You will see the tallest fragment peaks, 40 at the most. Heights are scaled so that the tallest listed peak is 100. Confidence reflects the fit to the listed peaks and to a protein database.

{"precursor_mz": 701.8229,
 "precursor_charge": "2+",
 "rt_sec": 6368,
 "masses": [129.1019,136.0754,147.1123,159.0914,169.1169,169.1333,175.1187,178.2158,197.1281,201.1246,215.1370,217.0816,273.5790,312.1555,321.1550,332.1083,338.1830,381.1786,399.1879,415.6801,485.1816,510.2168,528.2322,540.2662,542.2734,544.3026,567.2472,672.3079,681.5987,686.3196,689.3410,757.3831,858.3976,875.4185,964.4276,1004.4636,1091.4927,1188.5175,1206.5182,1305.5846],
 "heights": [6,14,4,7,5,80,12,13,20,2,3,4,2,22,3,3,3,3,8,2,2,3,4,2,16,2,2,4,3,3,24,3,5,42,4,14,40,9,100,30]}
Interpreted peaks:
175.1187 → y1
338.1830 → y2
542.2734 → y4
689.3410 → y5
875.4185 → y6
1004.4636 → y7
1091.4927 → y8
1206.5182 → y9
1305.5846 → y10
197.1281 → b2
312.1555 → b3
399.1879 → b4
528.2322 → b5
321.1550 → y2-NH3
672.3079 → y5-NH3
858.3976 → y6-NH3
1188.5175 → y9-H2O
381.1786 → b4-H2O
510.2168 → b5-H2O
169.1333 → a2
217.0816 → int SE
332.1083 → int DSE
136.0754 → imm Y
159.0914 → imm W
Proposed peptides: {"PVDSEWFGFYR": 0.99}
Chemical formula: C68H87N15O18; Mass error: -2.9 ppm; Bond coverage: 9 of 10; Protein: Palmitoyl-protein thioesterase 1 (PPT1, P50897); Position in protein: 238-248; Organism: Homo sapiens

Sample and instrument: The biological material was derived from Homo sapiens. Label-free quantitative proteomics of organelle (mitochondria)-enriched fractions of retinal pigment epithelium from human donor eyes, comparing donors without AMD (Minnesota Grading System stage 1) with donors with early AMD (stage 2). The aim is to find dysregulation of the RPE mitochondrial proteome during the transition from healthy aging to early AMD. Recorded for this sample: material: retinal pigment epithelium, organelle-enriched fraction; clinical group: early AMD (Minnesota Grading System stage 2). Digest: trypsin. Measurements were performed with Orbitrap Fusion Lumos as the instrument.